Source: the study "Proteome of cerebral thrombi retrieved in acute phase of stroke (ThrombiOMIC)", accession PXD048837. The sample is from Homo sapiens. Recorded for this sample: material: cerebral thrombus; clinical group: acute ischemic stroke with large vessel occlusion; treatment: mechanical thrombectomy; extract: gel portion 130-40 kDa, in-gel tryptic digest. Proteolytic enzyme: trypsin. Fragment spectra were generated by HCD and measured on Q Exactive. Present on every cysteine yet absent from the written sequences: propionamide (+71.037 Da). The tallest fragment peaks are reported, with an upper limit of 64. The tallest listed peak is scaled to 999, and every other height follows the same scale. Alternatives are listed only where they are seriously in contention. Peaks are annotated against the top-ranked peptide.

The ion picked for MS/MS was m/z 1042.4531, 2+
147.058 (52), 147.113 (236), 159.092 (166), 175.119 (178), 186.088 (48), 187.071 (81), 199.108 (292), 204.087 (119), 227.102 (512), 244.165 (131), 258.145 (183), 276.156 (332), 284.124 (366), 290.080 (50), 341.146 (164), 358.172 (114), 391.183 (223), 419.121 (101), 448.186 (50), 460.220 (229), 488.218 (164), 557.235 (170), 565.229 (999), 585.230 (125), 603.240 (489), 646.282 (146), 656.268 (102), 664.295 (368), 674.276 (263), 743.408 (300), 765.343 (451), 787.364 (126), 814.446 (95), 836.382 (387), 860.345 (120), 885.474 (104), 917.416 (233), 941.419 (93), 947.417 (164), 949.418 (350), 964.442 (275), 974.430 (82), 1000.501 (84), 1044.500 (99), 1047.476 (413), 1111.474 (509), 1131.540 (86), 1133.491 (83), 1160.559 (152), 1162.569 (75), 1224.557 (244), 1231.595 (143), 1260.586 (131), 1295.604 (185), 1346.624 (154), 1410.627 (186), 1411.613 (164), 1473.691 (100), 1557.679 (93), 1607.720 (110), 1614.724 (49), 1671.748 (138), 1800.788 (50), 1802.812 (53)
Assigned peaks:
147.11	y1+
276.16	y2+
391.18	y3+
565.23	y4+
664.30	y5+
765.34	y6+
836.38	y7+
964.44	y8+
1111.47	y9+
1224.56	y10+
1295.60	y11+
1410.63	y12+
1557.68	y13+
1614.72	y14+
1671.75	y15+
1800.79	y16+
949.42	y17++
187.07	b2+
284.12	b3+
674.28	b7+
860.35	b9+
258.15	y2-H2O+
646.28	y5-H2O+
947.42	y8-NH3+
1047.48	y9-CH4SO+
1160.56	y10-CH4SO+
1231.60	y11-CH4SO+
1346.62	y12-CH4SO+
917.42	y17-CH4SO++
656.27	b7-H2O+
199.11	int. PE-CO
227.10	int. PE
290.08	int. CD
341.15	int. PEGG
419.12	int. CDE
448.19	int. M[+15.9949]QAT
460.22	int. AIM[+15.9949]Q
488.22	int. PEGGF
603.24	int. PEGGFD
Proposed peptide: DAPEGGFDAIM[+15.9949]QATVCDEK
P(correct): 99%
Mods: oxidation on M11; Error: +2.0 ppm; Intensity explained: 77%; Bond coverage: 17 of 18; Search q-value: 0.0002; Protein match: Integrin beta-3 (ITGB3, P05106); Protein positions: 243-261; Organism: Homo sapiens